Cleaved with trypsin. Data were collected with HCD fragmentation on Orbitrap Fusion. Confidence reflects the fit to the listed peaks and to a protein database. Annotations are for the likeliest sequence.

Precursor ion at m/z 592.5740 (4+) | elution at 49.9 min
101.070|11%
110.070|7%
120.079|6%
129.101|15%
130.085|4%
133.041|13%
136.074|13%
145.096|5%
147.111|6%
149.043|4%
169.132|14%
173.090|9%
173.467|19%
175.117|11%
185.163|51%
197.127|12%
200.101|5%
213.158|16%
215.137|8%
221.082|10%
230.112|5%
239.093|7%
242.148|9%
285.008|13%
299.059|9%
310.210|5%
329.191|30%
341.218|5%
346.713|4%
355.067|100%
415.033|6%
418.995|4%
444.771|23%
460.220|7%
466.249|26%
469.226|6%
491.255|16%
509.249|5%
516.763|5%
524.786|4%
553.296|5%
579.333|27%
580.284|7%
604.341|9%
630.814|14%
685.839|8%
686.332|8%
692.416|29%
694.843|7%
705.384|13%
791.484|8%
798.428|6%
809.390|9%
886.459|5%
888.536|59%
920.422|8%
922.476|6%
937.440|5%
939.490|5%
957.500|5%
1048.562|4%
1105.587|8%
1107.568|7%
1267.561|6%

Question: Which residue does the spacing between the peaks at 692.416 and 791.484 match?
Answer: The spacing comes out at 99.068. That corresponds to valine (V), residue mass 99.068.

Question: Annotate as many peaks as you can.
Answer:
m/z 175.117: y1 +R
m/z 329.191: y3 +PG
m/z 466.249: y4 +H
m/z 579.333: y5 +I
m/z 692.416: y6 +I
m/z 346.713: y6 2+
m/z 791.484: y7 +V
m/z 888.536: y8 +P
m/z 444.771: y8 2+
m/z 1048.562: y9 +C[Carbamidomethyl]
m/z 524.786: y9 2+
m/z 1105.587: y10 +G
m/z 553.296: y10 2+
m/z 213.158: b2 +VL
m/z 341.218: b3 +Q
m/z 886.459: b17-NH3 2+
m/z 185.163: a2
m/z 145.096: internal-AT-CO
m/z 169.132: internal-PV-CO
m/z 173.090: internal-AT
m/z 197.127: internal-PV
m/z 200.101: internal-QA
m/z 230.112: internal-QT
m/z 242.148: internal-LQ
m/z 310.210: internal-PVI
m/z 101.070: immonium Q
m/z 110.070: immonium H
m/z 133.041: immonium C(cam)

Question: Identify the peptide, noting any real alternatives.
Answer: VLQATAHAQTQLGC[Carbamidomethyl]PVIIHPGR
Probability: 99%

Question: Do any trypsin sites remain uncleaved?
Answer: Zero.